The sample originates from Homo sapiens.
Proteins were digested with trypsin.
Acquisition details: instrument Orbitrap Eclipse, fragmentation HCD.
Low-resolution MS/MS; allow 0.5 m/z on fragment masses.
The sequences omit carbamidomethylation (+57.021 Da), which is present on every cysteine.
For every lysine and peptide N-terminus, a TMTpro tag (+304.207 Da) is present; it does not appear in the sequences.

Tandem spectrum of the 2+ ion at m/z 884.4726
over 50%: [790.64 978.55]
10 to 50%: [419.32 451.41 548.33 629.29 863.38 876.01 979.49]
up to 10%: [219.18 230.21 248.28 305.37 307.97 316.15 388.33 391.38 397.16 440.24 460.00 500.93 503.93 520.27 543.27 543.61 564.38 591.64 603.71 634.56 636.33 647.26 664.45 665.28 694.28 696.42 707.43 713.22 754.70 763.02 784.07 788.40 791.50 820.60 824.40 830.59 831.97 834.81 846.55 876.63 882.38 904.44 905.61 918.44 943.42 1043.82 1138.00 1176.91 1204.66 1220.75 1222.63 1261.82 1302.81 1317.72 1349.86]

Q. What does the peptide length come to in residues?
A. 10 residues in total.

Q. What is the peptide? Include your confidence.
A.
#1 NENSNDPELK (confidence 0.99)

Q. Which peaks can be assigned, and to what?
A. 451.41 (y_1), 564.38 (y_2), 790.64 (y_4), 905.61 (y_5), 1220.75 (y_8), 1349.86 (y_9), 419.32 (b_1), 548.33 (b_2), 863.38 (b_5), 978.55 (b_6), 1204.66 (b_8), 1317.72 (b_9), 846.55 (b_5-17), 391.38 (a_1), 634.56 (a_3), 791.50 (y_4 isotope), 979.49 (b_6 isotope)